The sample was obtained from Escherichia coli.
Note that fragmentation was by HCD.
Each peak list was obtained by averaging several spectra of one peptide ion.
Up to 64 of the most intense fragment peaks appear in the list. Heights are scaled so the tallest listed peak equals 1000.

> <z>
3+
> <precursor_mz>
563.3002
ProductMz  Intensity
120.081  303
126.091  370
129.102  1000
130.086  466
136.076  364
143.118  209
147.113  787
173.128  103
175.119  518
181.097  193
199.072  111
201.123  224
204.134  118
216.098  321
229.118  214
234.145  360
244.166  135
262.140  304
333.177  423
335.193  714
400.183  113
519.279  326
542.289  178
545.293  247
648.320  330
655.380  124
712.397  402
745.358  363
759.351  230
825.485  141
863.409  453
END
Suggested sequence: KK[+42.0106]NELGLSQESVADK
ID confidence: more likely than not
Runners-up: K[+42.0106]KNELGLSQESVADK (less likely)
Too few site-determining ions to place the modification firmly.
Peaks accounted for, taking the likeliest candidate: imm. K(ac)-NH3 126.09 | y1-H2O 129.10 | y1-NH3 130.09 | imm. K(ac) 143.12 | y1 147.11 | int LS-CO 173.13 | int LS 201.12 | int SQ 216.10 | y2 262.14 | y3 333.18 | y5 519.28 | b4 542.29 | y6 648.32 | b5 655.38 | b6 712.40 | y7-NH3 759.35 | b7 825.49 | y8 863.41